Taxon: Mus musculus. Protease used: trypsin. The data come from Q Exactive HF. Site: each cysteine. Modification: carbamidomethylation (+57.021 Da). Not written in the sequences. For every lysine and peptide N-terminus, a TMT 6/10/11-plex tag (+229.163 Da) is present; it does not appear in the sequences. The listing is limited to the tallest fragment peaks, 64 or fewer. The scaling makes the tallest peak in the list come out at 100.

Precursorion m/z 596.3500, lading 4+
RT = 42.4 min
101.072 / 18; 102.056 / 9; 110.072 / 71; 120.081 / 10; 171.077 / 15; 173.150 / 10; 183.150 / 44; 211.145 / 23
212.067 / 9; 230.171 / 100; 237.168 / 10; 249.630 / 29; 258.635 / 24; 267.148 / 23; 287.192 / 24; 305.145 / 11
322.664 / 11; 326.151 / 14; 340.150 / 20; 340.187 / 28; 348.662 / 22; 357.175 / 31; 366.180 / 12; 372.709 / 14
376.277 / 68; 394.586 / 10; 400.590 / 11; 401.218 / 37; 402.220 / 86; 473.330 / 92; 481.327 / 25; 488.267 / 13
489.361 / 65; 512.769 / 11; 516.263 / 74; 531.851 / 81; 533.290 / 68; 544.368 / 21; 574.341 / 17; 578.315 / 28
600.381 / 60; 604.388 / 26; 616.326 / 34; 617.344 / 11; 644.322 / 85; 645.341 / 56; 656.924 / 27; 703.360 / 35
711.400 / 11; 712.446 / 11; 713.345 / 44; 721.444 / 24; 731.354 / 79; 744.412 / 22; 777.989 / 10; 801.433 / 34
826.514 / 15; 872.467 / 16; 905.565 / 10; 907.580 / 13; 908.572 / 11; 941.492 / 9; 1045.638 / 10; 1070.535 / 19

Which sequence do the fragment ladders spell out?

With m/z 596.3500 and charge 4+, the precursor has a neutral mass of 2381.371 Da.

From a start of water plus a proton (19.018), the y ions read from the C-terminal end:
y1 376.277: +357.259 = K(+229.16)
y2 489.361: +113.084 = L/I
y3 604.388: +115.027 = D
Interval from the last y ion to the full peptide (MH+): 1777.99 = an unread stretch

Starting from a proton (1.007), the b series reads from the N-terminus:
b1 287.192: +286.185 = G with the terminal +229.16
b2 402.220: +115.028 = D
b3 516.263: +114.043 = N
b4 644.322: +128.059 = Q
b5 731.354: +87.032 = S
b7 941.492: +210.138 = a gap (could be L/I + P, in either order)
b8 1070.535: +129.043 = E

Between the cleavages of b 1070.535 and y 604.388, by the precursor mass: 708.46 = an unread stretch

The steps fix GDNQS{210.138}E{708.46}DLK, where a mass stands for residues that they leave open. L = Leu or Ile.

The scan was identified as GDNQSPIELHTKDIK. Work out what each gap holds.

Gap 210.138 -> PI (210.137)
Gap 708.46 -> LHTK(tmt) (708.449)
The whole peptide comes to 2381.352 Da, against 2381.371 measured.

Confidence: 99%
Annotation: 376.277 -> y1, 489.361 -> y2, 604.388 -> y3, 481.327 -> y4^2, 531.851 -> y5^2, 600.381 -> y6^2, 400.590 -> y6^3, 656.924 -> y7^2, 721.444 -> y8^2, 777.989 -> y9^2, 826.514 -> y10^2, 287.192 -> b1, 402.220 -> b2, 516.263 -> b3, 644.322 -> b4, 731.354 -> b5, 941.492 -> b7, 1070.535 -> b8, 712.446 -> y8-H2O^2, 713.345 -> b5-H2O, 488.267 -> a3, 616.326 -> a4, 703.360 -> a5, 183.150 -> PI-CO internal, 211.145 -> PI internal, 340.187 -> PIE internal, 574.341 -> TKD internal, 711.400 -> HTKD internal, 101.072 -> immonium Q, 102.056 -> immonium E, 110.072 -> immonium H, 230.171 -> intact tag